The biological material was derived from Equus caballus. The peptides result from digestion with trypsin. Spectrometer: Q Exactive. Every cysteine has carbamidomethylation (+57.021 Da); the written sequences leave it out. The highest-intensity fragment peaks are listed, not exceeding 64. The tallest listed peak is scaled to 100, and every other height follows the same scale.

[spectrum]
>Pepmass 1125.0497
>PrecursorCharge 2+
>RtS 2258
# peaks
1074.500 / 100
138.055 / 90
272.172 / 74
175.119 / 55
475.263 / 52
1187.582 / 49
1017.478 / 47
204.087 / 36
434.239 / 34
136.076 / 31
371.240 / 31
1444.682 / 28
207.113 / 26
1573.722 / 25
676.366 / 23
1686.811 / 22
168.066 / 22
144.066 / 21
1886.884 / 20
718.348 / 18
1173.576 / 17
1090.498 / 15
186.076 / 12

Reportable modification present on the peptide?
Nope.

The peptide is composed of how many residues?
Length: 20 residues.

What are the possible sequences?
1) AYKAELEEQLGPMAQDTQAR (prob. 99%)

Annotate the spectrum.
136.076 = Y immonium | 175.119 = y1 | 207.113 = a2 | 434.239 = b4 | 475.263 = y4 | 676.366 = b6 | 718.348 = y6 | 1017.478 = y9 | 1074.500 = y10 | 1187.582 = y11 | 1444.682 = y13 | 1573.722 = y14 | 1686.811 = y15 | 1886.884 = y17

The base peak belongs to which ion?
The m/z 1074.500 peak is y10, meaning the last 10 residues (GPMAQDTQAR), charge 1+.